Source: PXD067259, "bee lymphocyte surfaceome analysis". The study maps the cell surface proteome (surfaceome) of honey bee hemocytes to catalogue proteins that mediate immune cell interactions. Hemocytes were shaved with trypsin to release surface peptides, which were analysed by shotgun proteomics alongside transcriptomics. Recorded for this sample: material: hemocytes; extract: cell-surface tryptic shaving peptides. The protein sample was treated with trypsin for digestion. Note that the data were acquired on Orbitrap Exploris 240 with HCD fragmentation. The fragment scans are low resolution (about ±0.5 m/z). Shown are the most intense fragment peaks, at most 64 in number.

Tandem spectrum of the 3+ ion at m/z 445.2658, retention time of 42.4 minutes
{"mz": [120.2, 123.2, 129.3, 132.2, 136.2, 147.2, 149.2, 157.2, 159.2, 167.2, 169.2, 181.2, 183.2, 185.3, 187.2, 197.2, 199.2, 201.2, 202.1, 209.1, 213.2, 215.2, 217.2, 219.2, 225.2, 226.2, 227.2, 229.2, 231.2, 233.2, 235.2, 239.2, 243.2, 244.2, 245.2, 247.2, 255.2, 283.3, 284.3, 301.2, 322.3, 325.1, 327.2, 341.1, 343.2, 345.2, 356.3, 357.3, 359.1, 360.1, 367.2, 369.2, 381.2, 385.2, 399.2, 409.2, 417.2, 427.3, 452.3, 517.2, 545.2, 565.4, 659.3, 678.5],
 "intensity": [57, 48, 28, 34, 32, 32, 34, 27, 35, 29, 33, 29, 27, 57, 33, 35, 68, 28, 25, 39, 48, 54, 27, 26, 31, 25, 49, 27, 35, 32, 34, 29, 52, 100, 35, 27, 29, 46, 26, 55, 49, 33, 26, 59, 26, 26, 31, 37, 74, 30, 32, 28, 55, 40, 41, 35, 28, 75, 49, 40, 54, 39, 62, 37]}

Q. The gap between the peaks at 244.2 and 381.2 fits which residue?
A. Peak-to-peak difference 137.0; matches histidine (H), residue mass 137.1.

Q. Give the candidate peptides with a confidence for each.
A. NSVILELIAHPK, probability 99%

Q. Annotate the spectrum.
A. {"y1": 147.2, "y2": 244.2, "b3": 301.2, "y3": 381.2, "b7²⁺": 385.2, "y4": 452.3, "y5": 565.4, "y6": 678.5}

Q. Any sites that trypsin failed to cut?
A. Missed sites: 0.

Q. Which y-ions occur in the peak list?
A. y1, y2, y3, y4, y5 and y6.